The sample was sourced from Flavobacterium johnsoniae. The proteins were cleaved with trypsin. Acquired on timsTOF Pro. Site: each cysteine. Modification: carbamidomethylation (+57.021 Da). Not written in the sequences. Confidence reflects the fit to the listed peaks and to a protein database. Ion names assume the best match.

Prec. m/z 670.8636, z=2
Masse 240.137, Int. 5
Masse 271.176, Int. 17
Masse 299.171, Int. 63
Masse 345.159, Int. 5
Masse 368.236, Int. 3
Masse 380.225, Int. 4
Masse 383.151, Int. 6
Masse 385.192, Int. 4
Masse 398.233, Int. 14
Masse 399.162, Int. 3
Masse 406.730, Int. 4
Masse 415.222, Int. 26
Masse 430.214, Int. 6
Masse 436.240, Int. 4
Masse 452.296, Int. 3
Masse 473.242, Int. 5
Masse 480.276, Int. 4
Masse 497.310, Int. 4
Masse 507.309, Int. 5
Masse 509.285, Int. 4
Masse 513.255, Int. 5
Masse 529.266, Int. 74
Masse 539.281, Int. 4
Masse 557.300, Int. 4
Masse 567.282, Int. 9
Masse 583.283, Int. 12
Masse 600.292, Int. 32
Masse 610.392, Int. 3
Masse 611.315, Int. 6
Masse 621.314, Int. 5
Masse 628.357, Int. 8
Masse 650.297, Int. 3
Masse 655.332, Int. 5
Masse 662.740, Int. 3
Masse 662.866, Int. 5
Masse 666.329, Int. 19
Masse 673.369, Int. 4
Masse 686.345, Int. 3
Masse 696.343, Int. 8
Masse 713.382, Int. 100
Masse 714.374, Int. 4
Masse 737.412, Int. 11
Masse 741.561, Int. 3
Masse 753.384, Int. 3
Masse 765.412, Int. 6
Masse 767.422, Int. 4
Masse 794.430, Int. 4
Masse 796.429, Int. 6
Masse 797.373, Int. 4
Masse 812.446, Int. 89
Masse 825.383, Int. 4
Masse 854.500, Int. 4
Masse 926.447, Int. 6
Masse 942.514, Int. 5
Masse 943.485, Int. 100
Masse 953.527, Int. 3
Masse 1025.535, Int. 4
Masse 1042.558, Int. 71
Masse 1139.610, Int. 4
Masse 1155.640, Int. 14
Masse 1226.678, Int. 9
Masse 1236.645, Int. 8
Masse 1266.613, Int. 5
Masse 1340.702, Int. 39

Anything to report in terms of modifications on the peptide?
Negative.

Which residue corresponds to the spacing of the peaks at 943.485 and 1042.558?
That is a gap of 99.073, so it matches valine (V) (residue mass 99.068).

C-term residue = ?
Lysine (K).

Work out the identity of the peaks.
271.176 -> a3 | 299.171 -> b3 | 380.225 -> b4-H2O | 383.151 -> internal NHM | 406.730 -> y7(2+) | 600.292 -> y5 | 611.315 -> b6-NH3 | 628.357 -> b6 | 696.343 -> y6-NH3 | 713.382 -> y6 | 812.446 -> y7 | 926.447 -> y8-NH3 | 943.485 -> y8 | 1025.535 -> y9-NH3 | 1042.558 -> y9 | 1155.640 -> y10 | 1226.678 -> y11

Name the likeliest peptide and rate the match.
NALVMVIANHMK (99%)

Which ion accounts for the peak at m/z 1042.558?
Identity of m/z 1042.558: y9 - the last 9 residues (VMVIANHMK), charge 1+.